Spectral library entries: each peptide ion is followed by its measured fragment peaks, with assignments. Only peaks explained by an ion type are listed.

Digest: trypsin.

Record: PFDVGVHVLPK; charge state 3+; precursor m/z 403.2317
120.080, int 100.0 Imm-F
129.102, int 92.3 y1-H2O
147.112, int 32.8 y1
217.133, int 35.9 a2
244.164, int 53.9 y2
360.156, int 11.6 b3
393.226, int 23.7 int(VGVH)
516.240, int 12.5 b5
593.383, int 15.4 y5
615.315, int 19.0 b6
749.466, int 27.5 y7
752.372, int 45.5 b7
851.440, int 37.4 b8
Conf.: almost certain

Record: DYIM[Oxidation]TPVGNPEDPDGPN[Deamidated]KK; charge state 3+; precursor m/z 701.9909
129.101, int 100.0 y1-H2O
136.074, int 9.7 Imm-Y
251.103, int 42.3 a2
275.210, int 10.9 y2
279.098, int 23.2 b2
368.192, int 8.8 int(PVGN)
392.183, int 8.8 b3
482.188, int 7.2 int(PDGPN[Deamidated])
544.311, int 13.9 y5
756.389, int 38.5 y7
871.416, int 13.3 y8
1097.508, int 25.2 y10
1211.571, int 6.7 y11
1268.576, int 12.7 y12
1464.697, int 24.8 y14
1565.750, int 12.4 y15
Conf.: highly likely